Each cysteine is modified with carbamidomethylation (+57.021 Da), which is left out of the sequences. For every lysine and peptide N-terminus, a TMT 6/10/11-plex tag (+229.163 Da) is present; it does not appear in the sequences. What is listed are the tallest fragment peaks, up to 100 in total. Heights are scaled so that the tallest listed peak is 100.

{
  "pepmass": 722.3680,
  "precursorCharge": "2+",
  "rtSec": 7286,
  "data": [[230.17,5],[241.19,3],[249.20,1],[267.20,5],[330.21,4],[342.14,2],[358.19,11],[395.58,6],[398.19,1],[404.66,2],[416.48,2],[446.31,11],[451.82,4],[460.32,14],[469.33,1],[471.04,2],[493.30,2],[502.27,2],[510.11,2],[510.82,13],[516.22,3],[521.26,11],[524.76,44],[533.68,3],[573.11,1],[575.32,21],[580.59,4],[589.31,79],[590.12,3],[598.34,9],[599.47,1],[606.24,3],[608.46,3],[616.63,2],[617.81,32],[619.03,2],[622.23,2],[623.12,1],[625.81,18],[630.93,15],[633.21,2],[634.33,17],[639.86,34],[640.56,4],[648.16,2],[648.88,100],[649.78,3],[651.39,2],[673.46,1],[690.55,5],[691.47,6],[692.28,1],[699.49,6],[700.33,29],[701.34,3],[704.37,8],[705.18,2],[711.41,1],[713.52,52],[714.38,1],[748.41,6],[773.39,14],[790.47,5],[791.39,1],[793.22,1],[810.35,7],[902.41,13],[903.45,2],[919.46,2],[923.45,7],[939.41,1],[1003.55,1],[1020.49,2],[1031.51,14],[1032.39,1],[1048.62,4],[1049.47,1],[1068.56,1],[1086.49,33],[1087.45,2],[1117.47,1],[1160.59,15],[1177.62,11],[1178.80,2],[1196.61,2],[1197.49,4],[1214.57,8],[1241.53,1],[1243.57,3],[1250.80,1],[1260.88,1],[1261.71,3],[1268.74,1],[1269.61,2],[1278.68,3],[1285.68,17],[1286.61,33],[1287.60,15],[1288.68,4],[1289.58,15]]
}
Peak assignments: y2 = 267.20, y6 = 810.35, y7 = 923.45, y8 = 1086.49, b1 = 358.19, b2 = 521.26, b3 = 634.33, b4 = 790.47, b5^2+ = 460.32, b6 = 1048.62, b6^2+ = 524.76, b7 = 1177.62, b7^2+ = 589.31, b8 = 1278.68, b8^2+ = 639.86, b4-NH3 = 773.39, b5-NH3 = 902.41, b6-NH3 = 1031.51, b7-NH3 = 1160.59, b8-NH3 = 1261.71, b8-H2O^2+ = 630.93, a1 = 330.21, a2 = 493.30, precursor-H2O^2+ = 713.52, b4 13C = 791.39, b5-NH3 13C = 903.45, b6-NH3 13C = 1032.39, b6 13C = 1049.47, y8 13C = 1087.45, b7 13C = 1178.80
Possible sequences:
1. QYLREEETF | 0.99
Modified residues: only the fixed ones
Calculated mass: 1442.7244 Da
Error: -2.1 ppm
Matched intensity: 48%
Cleavages seen: 8 of 8
Source protein: 3-hydroxyisobutyrate dehydrogenase, mitochondrial (Hibadh, P29266)
Protein positions: 327-335
Precursor neutral mass: 1442.721 Da
Termini: one end was not made by the enzyme
Order not shown by the fragments: none

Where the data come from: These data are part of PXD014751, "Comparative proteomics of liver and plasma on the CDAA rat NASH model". Sample organism: Rattus norvegicus. Digested with trypsin. The measurements used Orbitrap Fusion Lumos as the mass spectrometer and CID for fragmentation. Low-resolution MS/MS; allow 0.5 m/z on fragment masses.